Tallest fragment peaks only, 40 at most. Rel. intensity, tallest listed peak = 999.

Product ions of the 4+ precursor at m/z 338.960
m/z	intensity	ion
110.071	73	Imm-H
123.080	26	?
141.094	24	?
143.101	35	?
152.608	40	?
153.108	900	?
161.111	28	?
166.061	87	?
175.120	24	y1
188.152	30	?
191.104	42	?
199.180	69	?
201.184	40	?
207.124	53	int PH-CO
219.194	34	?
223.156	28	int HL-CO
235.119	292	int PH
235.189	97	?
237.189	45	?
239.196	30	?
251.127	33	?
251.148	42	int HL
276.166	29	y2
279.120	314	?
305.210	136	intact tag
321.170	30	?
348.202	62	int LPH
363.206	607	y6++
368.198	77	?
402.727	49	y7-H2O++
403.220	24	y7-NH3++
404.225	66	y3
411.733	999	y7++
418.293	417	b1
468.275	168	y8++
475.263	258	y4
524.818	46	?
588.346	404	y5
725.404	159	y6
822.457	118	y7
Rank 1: [iTRAQ8plex]-LLPHLAQTR [high, 90%]
Modifications: an iTRAQ 8-plex tag on the N-terminus
Elemental formula: C54[13C]7H105N18[15N]O15
Backbone bonds with an ion: 8 of 8
Protein match: Uncharacterized protein (PHATRDRAFT_12174, B7FXP2)
Protein positions: 421-429

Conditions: Origin (species): Phaeodactylum tricornutum. The digesting enzyme was trypsin. MS used: LTQ Orbitrap Velos.